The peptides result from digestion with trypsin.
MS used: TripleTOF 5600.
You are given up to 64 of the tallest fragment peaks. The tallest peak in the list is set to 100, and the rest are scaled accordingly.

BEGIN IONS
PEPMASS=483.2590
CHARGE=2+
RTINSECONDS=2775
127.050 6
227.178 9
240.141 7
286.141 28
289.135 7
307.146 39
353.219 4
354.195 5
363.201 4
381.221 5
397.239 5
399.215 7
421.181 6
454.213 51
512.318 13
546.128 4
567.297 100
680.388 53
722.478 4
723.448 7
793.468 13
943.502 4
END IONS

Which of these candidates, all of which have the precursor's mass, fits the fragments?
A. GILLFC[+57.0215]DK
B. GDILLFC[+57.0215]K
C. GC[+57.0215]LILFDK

Selected: B, GDILLFC[+57.0215]K.

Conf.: 0.99
Annotation: {"567.297": "y4", "680.388": "y5", "454.213": "y3", "307.146": "y2", "286.141": "b3", "793.468": "y6", "512.318": "b5", "227.178": "IL internal", "289.135": "y2-18", "381.221": "b4-18", "397.239": "y6^2"}